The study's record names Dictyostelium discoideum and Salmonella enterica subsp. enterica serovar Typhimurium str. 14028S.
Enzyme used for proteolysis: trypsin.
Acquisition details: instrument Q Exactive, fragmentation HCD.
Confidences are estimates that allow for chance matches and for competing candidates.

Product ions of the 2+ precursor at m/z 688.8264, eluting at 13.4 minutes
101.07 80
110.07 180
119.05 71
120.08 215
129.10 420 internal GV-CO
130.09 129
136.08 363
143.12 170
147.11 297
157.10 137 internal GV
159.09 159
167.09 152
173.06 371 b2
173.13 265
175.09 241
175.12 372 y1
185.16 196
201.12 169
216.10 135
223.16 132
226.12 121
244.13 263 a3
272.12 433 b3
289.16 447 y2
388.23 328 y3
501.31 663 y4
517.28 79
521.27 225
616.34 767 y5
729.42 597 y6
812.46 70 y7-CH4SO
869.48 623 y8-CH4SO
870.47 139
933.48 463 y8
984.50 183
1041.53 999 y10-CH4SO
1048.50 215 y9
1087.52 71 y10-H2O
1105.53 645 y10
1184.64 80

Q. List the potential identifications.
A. DGVGDGM[+15.9949]LDLVNR
Match confidence: 0.99

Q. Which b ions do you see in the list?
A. b2 and b3.

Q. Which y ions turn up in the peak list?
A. y1, y2, y3, y4, y5, y6, y8, y9 and y10.

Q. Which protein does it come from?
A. Argonaut-like protein (agnB, Q54G64, Dictyostelium discoideum), residues 741 to 753.